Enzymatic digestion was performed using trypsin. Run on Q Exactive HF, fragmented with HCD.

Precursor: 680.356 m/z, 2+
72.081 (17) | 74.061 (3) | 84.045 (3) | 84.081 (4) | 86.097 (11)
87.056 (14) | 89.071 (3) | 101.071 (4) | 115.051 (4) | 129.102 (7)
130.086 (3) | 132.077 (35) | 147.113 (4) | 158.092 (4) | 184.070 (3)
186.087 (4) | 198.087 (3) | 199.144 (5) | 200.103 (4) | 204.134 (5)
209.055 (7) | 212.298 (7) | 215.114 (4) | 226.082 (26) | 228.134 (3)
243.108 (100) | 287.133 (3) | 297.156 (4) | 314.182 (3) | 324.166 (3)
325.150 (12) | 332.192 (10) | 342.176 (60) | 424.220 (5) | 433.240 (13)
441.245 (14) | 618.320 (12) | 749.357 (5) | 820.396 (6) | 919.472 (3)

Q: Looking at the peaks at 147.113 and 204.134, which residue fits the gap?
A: The match is glycine (G): gap 57.021, residue mass 57.021.

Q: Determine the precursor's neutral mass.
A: Applying (m/z − 1.00728) × 2 yields 1358.697 Da.

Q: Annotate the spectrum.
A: 147.11 y(1) +K, 204.13 y(2) +G, 332.19 y(4) +GA, 433.24 y(5) +T, 618.32 y(7) +GQ, 749.36 y(8) +M, 820.40 y(9) +A, 919.47 y(10) +V, 243.11 b(2) +NQ, 342.18 b(3) +V, 441.25 b(4) +V, 129.10 y(1)-H2O, 130.09 y(1)-NH3, 226.08 b(2)-NH3, 324.17 b(3)-H2O, 325.15 b(3)-NH3, 424.22 b(4)-NH3, 87.06 a(1), 215.11 a(2), 314.18 a(3), 158.09 int. GQ-CO, 186.09 int. GQ, 199.14 int. VV, 228.13 int. QV, 287.13 int. GQT, 72.08 immonium V, 74.06 immonium T, 84.05 immonium Q-NH3, 84.08 immonium K-NH3, 101.07 immonium Q

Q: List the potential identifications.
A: NQVVVAMGQTGAGK
Match confidence: confident

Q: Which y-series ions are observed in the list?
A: y1, y2, y4, y5, y7, y8, y9 and y10.

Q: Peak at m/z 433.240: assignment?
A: The peak at m/z 433.240 comes from y(5), that is, the last 5 residues (TGAGK), charge 1+.

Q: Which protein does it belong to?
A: Small ribosomal subunit biogenesis GTPase RsgA (rsgA, A0A3F3H102), residues 156 to 169.